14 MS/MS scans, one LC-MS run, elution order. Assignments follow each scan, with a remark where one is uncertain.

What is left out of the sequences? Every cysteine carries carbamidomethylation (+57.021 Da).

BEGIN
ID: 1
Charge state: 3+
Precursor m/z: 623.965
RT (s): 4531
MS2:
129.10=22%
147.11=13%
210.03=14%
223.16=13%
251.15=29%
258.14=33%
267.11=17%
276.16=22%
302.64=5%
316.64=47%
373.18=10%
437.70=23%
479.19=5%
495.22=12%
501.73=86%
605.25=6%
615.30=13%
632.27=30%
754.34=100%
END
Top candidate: HLDEHLEQLPHEDEK at M+1
Assignment confidence: 70%
Alternatives: HLDEHLEQIPHEDEK at M+1, probability 25%
I/L variants: identical fragment masses.
Matched peaks under the best match: 129.10 (y1-H2O) | 147.11 (y1) | 223.16 (a2) | 251.15 (b2) | 258.14 (y2-H2O) | 267.11 (int. EH) | 276.16 (y2) | 316.64 (b5++) | 373.18 (b6++) | 437.70 (b7++) | 495.22 (b4) | 501.73 (b8++) | 632.27 (b5) | 754.34 (y6)

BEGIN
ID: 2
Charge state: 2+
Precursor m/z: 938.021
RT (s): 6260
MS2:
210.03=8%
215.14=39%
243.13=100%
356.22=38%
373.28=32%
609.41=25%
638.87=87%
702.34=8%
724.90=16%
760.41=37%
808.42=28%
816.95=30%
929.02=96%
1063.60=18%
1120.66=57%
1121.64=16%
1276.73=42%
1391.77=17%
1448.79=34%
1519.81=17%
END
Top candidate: EIIAGN[Deamidated]GVGPNKDHVLLK
Assignment confidence: 99%
Alternatives: none in contention
Monoisotopic mass: 1874.0262 Da
Share of listed intensity explained: 94%
Bonds covered: 10 of 17
From protein: Succinate dehydrogenase flavoprotein subunit (sdhA, Q88FA7)
Matched peaks: 215.14 (a2) | 243.13 (b2) | 356.22 (b3) | 373.28 (y3) | 609.41 (y5) | 638.87 (y12++) | 702.34 (b14++) | 724.90 (y14++) | 760.41 (y15++) | 808.42 (b16++) | 816.95 (y16++) | 929.02 (prec-H2O++) | 1120.66 (y10) | 1276.73 (y12) | 1391.77 (y13) | 1448.79 (y14) | 1519.81 (y15)

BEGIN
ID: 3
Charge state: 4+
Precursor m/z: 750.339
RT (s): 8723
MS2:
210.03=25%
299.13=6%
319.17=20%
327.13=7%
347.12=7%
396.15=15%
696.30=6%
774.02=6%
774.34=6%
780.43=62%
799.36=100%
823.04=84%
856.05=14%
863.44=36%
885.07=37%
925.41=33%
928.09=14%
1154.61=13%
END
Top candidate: ESGASVFAYHVHDPERYGVAEFDDSGR at M+1
Assignment confidence: 90%
Alternatives: none in contention
Monoisotopic mass: 2996.3325 Da
Share of listed intensity explained: 63%
Bonds covered: 8 of 26
From protein: Glucose-1-phosphate thymidylyltransferase (rfbA, Q88LZ3)
Matched peaks: 319.17 (y3) | 327.13 (b4-H2O) | 696.30 (y6) | 774.02 (y20+++) | 799.36 (y14++) | 823.04 (y21+++) | 856.05 (y22+++) | 885.07 (y23+++) | 925.41 (y16++)

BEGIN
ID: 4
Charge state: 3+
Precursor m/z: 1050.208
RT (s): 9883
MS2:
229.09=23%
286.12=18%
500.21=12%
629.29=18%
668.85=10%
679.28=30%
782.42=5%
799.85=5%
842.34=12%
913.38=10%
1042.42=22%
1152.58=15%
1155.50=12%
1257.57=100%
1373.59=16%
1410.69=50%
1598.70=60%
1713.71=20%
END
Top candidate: TLLPFSGQPTRPSPAIVQPDADLDEQQAR at M+1
Assignment confidence: 60%
Alternatives: none in contention
Matched peaks: 629.29 (y11++) | 1152.58 (y21++) | 1257.57 (y11) | 1410.69 (y26++)

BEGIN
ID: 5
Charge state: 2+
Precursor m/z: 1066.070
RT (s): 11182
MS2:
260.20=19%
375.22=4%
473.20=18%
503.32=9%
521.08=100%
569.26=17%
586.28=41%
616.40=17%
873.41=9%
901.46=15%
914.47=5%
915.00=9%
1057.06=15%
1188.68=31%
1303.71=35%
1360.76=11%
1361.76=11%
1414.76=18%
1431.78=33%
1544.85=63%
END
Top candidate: DSVGNILQDGDTVTVIKDLK at M+1
Assignment confidence: 99%
Alternatives: none in contention
Monoisotopic mass: 2129.1216 Da
Share of listed intensity explained: 69%
Bonds covered: 10 of 19
From protein: Protein YjdM (yjdM, Q88Q12)
Matched peaks: 260.20 (y2) | 375.22 (y3) | 473.20 (b5) | 503.32 (y4) | 569.26 (b6-NH3) | 586.28 (b6) | 616.40 (y5) | 915.00 (y17++) | 1057.06 (prec-NH3++) | 1188.68 (y11) | 1303.71 (y12) | 1414.76 (y13-NH3) | 1431.78 (y13) | 1544.85 (y14)

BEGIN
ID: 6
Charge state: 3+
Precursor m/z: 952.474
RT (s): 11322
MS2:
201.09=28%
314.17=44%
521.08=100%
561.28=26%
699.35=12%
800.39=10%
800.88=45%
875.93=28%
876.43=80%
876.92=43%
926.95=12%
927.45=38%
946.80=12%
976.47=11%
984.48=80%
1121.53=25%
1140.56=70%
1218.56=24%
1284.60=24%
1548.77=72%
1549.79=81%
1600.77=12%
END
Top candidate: LTVREVEDIDGLMVYHGLDGQNQPR at M+1
Assignment confidence: 60%
Alternatives: none in contention
Matched peaks: 561.28 (y10++) | 699.35 (y6) | 926.95 (b16-H2O++) | 927.45 (y8) | 984.48 (y9) | 1121.53 (y10) | 1284.60 (y11)

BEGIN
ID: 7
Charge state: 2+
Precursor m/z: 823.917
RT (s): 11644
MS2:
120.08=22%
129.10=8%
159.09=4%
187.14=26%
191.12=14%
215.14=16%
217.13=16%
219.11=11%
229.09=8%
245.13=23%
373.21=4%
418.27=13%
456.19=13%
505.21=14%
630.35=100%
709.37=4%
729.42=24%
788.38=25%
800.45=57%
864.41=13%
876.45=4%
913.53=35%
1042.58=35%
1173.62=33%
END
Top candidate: GGNPFMEIAVPDASLK at M+1
Assignment confidence: 99%
Alternatives: none in contention
Monoisotopic mass: 1644.8181 Da
Share of listed intensity explained: 78%
Bonds covered: 8 of 15
From protein: ATP-dependent DNA helicase DinG (dinG, Q88NS9)
Matched peaks: 120.08 (F immonium) | 129.10 (y1-H2O) | 217.13 (int. PF-CO) | 229.09 (b3) | 245.13 (int. PF) | 418.27 (y4) | 456.19 (b5-NH3) | 505.21 (int. PFME) | 630.35 (y6) | 709.37 (y13++) | 729.42 (y7) | 800.45 (y8) | 913.53 (y9) | 1042.58 (y10) | 1173.62 (y11)

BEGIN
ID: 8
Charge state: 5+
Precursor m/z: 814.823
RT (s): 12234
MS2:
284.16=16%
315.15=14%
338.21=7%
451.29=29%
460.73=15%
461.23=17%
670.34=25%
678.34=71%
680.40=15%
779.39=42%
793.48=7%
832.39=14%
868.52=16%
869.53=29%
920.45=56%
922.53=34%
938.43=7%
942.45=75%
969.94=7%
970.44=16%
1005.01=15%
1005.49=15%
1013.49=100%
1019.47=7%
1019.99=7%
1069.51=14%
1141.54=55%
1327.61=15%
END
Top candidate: YGENPNRLQHYYQFQVVLKPNPANFQELYLGSLK at M+2
Assignment confidence: 45%
Alternatives: YGENPNRLQHYYQFQ[Deamidated]VVLKPNPANFQELYLGSLK at M+1, probability 5%
The extra dalton could be deamidation or an isotope peak.
Matched peaks under the best match: 680.40 (y6) | 793.48 (y7) | 832.39 (b13++) | 922.53 (y8) | 969.94 (b15++) | 970.44 (b15++ 13C) | 1019.47 (b16++)

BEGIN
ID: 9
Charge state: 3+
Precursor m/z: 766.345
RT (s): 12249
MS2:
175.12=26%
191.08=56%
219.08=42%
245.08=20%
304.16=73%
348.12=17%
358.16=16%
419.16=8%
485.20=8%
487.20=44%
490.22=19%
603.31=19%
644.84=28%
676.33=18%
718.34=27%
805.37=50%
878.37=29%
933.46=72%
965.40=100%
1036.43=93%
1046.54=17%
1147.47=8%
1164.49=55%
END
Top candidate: SM[Oxidation]EAVSYYAIQASCDLADER at M+2
Assignment confidence: 90%
Alternatives: none in contention
Monoisotopic mass: 2293.9831 Da
Share of listed intensity explained: 59%
Bonds covered: 9 of 19
From protein: Ribonucleoside-diphosphate reductase (nrdA, Q88NM8)
Matched peaks: 175.12 (y1) | 245.08 (int. DE) | 304.16 (y2) | 348.12 (int. M[Oxidation]EA) | 485.20 (int. SYYA) | 490.22 (y4) | 603.31 (y5) | 718.34 (y6) | 878.37 (y7) | 965.40 (y8) | 1036.43 (y9) | 1147.47 (y10-NH3) | 1164.49 (y10)

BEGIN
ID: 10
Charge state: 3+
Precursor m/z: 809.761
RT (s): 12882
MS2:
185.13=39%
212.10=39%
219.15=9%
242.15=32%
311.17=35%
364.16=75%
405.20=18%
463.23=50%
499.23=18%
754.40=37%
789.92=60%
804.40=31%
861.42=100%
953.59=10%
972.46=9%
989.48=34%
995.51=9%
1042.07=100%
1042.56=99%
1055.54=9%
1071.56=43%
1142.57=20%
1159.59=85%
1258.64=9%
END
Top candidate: VFPNVGMPNVLVGLQGNQVVGCK at M+1
Assignment confidence: 90%
Alternatives: none in contention
Monoisotopic mass: 2425.2610 Da
Share of listed intensity explained: 57%
Bonds covered: 8 of 22
From protein: Ubiquinol--cytochrome c reductase, cytochrome c1 (petC, Q88N93)
Matched peaks: 212.10 (int. PN) | 219.15 (a2) | 242.15 (int. LQ) | 311.17 (int. PNV) | 364.16 (y3) | 463.23 (y4) | 499.23 (int. PNVGM) | 804.40 (y7) | 861.42 (y8) | 972.46 (y9-NH3) | 989.48 (y9) | 1055.54 (b10) | 1142.57 (y11-NH3) | 1159.59 (y11) | 1258.64 (y12)

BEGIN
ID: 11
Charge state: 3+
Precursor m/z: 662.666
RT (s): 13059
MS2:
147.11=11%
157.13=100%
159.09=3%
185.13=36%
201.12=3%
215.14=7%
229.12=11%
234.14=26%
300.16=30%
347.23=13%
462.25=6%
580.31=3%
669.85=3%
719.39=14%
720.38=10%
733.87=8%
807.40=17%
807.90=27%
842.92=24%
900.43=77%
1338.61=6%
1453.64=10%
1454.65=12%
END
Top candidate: ALDAFEERFWSGIDLSK at M+2
Assignment confidence: 99%
Alternatives: none in contention
Monoisotopic mass: 1982.9738 Da
Share of listed intensity explained: 89%
Bonds covered: 9 of 16
From protein: Tol-Pal system protein TolQ (tolQ, Q88NI8)
Matched peaks: 147.11 (y1) | 157.13 (a2) | 159.09 (W immonium) | 185.13 (b2) | 201.12 (int. LS) | 229.12 (int. LD) | 234.14 (y2) | 300.16 (b3) | 347.23 (y3) | 462.25 (y4) | 719.39 (y7) | 733.87 (y12++) | 807.40 (y13++) | 807.90 (y13++ 13C) | 842.92 (y14++) | 900.43 (y15++)

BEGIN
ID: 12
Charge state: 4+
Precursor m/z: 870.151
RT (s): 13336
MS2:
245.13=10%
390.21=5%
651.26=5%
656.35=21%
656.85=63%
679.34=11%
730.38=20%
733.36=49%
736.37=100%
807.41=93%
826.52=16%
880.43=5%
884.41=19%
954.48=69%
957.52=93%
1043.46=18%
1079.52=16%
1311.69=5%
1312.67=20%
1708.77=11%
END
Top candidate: LHTELGYGDGYGSTSGLPFYENYFAGGFNSVR at M+2
Assignment confidence: 60%
Alternatives: none in contention
Matched peaks: 245.13 (int. PF) | 679.34 (y6) | 736.37 (y7) | 807.41 (y8) | 884.41 (y15++) | 954.48 (y9) | 1708.77 (b17)

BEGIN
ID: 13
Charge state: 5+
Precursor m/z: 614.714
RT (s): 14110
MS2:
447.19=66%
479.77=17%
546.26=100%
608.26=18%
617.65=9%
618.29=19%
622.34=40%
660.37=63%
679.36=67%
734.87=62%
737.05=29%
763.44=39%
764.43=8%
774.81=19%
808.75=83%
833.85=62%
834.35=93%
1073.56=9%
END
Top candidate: PSFDVVSELDKHEVQNAVDNAIKELDR at M+2
Assignment confidence: 45%
Alternatives: PSFDVVSELDKHEVQNAVDNAIKDLER at M+2, probability 40%
More than one sequence is compatible with the scan.
Matched peaks under the best match: 447.19 (b4) | 479.77 (y8++) | 546.26 (b5) | 617.65 (y16+++) | 622.34 (y11++) | 660.37 (y5) | 679.36 (y12++) | 734.87 (y13-NH3++) | 1073.56 (y9)

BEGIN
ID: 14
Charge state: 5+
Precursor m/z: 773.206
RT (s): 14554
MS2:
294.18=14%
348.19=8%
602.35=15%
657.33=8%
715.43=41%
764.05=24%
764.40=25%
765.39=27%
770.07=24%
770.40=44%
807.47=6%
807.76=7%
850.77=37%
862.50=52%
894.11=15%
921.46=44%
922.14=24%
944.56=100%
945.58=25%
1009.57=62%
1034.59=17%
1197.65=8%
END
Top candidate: RVAELAESKDVDGIVITHGTDTLEETAFFLNLVEK at M+2
Assignment confidence: 55%
Alternatives: none in contention
Matched peaks: 602.35 (y5) | 657.33 (b12++) | 715.43 (y6) | 770.07 (b22+++) | 770.40 (b22+++ 13C) | 807.76 (b23+++) | 850.77 (b24+++) | 862.50 (y7) | 1009.57 (y8)

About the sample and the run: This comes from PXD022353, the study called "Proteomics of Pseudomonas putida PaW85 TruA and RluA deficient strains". Sample source (organism): Pseudomonas putida KT2440. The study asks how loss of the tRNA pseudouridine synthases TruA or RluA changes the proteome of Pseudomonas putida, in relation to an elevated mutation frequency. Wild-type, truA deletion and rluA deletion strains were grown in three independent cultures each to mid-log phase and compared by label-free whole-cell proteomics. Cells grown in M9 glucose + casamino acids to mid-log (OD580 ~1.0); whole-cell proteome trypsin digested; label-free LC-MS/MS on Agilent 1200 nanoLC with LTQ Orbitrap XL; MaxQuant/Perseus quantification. Sample details: strain: PaW85 (KT2440 isogenic); material: whole cells; genotype: truA deletion; medium: M9 glucose + casamino acids; time: mid-log phase. Protease for the digest: trypsin. Acquired on LTQ Orbitrap XL.